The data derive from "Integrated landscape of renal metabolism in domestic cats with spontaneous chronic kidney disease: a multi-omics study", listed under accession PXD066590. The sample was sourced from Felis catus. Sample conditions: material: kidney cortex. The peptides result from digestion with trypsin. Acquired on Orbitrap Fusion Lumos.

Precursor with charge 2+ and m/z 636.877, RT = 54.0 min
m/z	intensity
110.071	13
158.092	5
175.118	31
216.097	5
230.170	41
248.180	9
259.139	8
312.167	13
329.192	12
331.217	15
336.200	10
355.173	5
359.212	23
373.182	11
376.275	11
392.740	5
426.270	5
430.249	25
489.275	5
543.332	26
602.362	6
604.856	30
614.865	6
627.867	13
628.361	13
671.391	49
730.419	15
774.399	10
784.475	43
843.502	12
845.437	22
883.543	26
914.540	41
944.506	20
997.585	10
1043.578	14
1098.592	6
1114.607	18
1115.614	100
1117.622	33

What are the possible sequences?
* [TMT6plex]-EAIQLVNTR | 99%

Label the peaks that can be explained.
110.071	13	n/a
158.092	5	y1-NH3
175.118	31	y1
216.097	5	internal NT
230.170	41	tag ion
248.180	9	n/a
259.139	8	y2-NH3
312.167	13	n/a
329.192	12	n/a
331.217	15	a1
336.200	10	n/a
355.173	5	n/a
359.212	23	b1
373.182	11	y3-NH3
376.275	11	n/a
392.740	5	n/a
426.270	5	internal AIQL
430.249	25	b2
489.275	5	y4
543.332	26	b3
602.362	6	y5
604.856	30	n/a
614.865	6	n/a
627.867	13	p-H2O++
628.361	13	p-NH3++
671.391	49	b4
730.419	15	y6
774.399	10	n/a
784.475	43	b5
843.502	12	y7
845.437	22	n/a
883.543	26	b6
914.540	41	y8
944.506	20	n/a
997.585	10	b7
1043.578	14	n/a
1098.592	6	n/a
1114.607	18	n/a
1115.614	100	n/a
1117.622	33	n/a

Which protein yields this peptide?
Delta-1-pyrroline-5-carboxylate synthase (ALDH18A1, A0ABI7WVH9), residues 533 to 541.

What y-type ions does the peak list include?
y1, y4, y5, y6, y7 and y8.